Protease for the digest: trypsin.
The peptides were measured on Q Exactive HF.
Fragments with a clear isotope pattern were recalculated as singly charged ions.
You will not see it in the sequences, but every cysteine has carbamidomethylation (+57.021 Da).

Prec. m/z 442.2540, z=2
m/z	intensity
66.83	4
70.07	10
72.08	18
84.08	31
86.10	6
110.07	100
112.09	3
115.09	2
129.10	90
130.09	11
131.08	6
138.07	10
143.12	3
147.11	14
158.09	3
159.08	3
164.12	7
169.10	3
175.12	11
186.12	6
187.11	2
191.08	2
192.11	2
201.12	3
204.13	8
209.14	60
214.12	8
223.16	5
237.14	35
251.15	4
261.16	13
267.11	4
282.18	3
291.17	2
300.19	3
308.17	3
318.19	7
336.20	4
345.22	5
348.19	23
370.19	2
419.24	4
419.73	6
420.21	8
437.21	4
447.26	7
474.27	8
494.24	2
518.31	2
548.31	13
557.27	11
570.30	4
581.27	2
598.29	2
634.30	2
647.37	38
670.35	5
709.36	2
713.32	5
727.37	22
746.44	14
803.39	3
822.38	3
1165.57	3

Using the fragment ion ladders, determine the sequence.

The precursor at m/z 442.2540 with charge 2+ has a neutral mass of 882.493 Da.

Series: y; read from: C-terminus; start: water plus a proton (19.018):
y1 147.11: +128.09 = K
y2 204.13: +57.02 = G
y3 261.16: +57.03 = G
y4 348.19: +87.03 = S
y5 447.26: +99.07 = V
y6 548.31: +101.05 = T
y7 647.37: +99.06 = V
y8 746.44: +99.07 = V
From the final y ion to the full peptide (MH+): 137.06 = H

In the b series, reading runs from the N-terminus and begins at a proton (1.007):
b2 237.14: +236.13 = a gap that fits H + V (order open)
b3 336.20: +99.06 = V

The spectrum is assigned to HVVTVSGGK, calculated mass 882.492 Da.

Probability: 99%
Assignments: V immonium = 72.08, K-NH3 immonium = 84.08, H immonium = 110.07, y1-H2O+ = 129.10, y1-NH3+ = 130.09, y1+ = 147.11, y2-H2O+ = 186.12, y2-NH3+ = 187.11, int(VT) = 201.12, y2+ = 204.13, a2+ = 209.14, b2+ = 237.14, y3+ = 261.16, int(VVT-H2O) = 282.18, int(VVT) = 300.19, b3-H2O+ = 318.19, b3+ = 336.20, y4+ = 348.19, b4-H2O+ = 419.24, y5+ = 447.26, b5-H2O+ = 518.31, y6+ = 548.31, y7+ = 647.37, y8+ = 746.44